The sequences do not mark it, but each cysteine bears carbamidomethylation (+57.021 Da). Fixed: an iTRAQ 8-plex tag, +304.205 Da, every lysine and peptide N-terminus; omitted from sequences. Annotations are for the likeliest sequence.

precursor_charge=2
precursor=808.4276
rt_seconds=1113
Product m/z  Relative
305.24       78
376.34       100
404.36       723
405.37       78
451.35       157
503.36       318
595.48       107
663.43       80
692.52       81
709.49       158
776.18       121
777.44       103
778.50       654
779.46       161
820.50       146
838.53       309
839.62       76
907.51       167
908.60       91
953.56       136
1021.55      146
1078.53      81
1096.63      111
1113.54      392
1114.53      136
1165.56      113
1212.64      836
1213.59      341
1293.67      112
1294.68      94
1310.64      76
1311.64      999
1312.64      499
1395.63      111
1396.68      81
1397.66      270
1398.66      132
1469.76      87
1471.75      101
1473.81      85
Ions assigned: 451.35 is y1, 595.48 is y3, 709.49 is y4, 838.53 is y5, 953.56 is y6, 1113.54 is y7, 1212.64 is y8, 404.36 is b1, 503.36 is b2, 663.43 is b3, 778.50 is b4, 907.51 is b5, 1021.55 is b6, 1078.53 is b7, 1165.56 is b8, 692.52 is y4-NH3, 820.50 is y5-H2O, 1096.63 is y7-NH3, 376.34 is a1, 405.37 is b1 isotope, 779.46 is b4 isotope, 839.62 is y5 isotope, 908.60 is b5 isotope, 1114.53 is y7 isotope, 1213.59 is y8 isotope
Peptide: VVCDENGSK (very strong, 99%)
Modifications: only the fixed ones; Chemical formula: C53[13C]14H114N18[15N]2O23S; Calculated mass: 1614.8497 Da; Error: -5.6 ppm; Bond coverage: 8 of 8; Order not shown by the fragments: none

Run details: Derived from Rattus rattus. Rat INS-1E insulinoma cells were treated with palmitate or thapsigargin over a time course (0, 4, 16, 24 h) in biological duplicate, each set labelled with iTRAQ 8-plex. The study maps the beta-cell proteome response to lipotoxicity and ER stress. Conditions of this sample: material: INS-1E insulinoma cells; strain: INS-1E. The digestion used trypsin. Spectra were recorded on LTQ Orbitrap Velos using CID fragmentation. Low-resolution MS/MS; allow 0.5 m/z on fragment masses.